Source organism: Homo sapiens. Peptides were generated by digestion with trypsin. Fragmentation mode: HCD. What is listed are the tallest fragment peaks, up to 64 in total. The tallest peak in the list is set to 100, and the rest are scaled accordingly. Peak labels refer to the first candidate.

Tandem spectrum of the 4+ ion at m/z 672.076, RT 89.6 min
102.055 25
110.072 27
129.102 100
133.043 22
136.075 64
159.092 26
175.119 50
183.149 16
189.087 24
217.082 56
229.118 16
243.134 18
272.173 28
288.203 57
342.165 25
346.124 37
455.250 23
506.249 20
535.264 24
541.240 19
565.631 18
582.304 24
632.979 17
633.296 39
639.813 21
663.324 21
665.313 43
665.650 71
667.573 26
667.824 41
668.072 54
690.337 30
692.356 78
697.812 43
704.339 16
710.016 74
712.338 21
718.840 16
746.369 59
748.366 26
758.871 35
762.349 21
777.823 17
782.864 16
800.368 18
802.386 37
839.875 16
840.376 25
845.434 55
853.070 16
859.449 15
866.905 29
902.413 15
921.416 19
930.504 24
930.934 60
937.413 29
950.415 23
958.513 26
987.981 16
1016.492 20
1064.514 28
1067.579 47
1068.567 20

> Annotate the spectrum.
175.119 y1 +R | 288.203 y2 +I | 692.356 y6 | 582.304 y10++ | 639.813 y11++ +D | 690.337 y12++ +T | 758.871 y13++ +H | 506.249 y13+++ | 802.386 y14++ +S | 535.264 y14+++ | 866.905 y15++ +E | 902.413 y16++ +A | 930.934 y17++ +G | 1064.514 y20++ +PGL | 710.016 y20+++ | 853.070 y23+++ +WEN | 712.338 b6 | 704.339 b13++ | 665.313 b18+++ | 541.240 b4-NH3 | 667.573 precursor-H2O++++ | 667.824 precursor-NH3++++ | 102.055 immonium E | 110.072 immonium H | 159.092 immonium W | 665.650 b18+++ isotope | 668.072 precursor-NH3++++ isotope

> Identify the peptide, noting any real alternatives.
#1 KWENPGLGAESHTDSLRN(+0.98)SSTEIR: 0.99

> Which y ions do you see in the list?
y1, y2, y6, y10, y11, y12, y13, y14, y15, y16, y17, y20 and y23.

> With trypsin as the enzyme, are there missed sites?
The sequence shows 2: after K1 and R17.

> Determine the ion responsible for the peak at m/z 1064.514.
You are looking at y20++ at m/z 1064.514, which corresponds to the last 20 residues (PGLGAESHTDSLRNSSTEIR), charge 2+.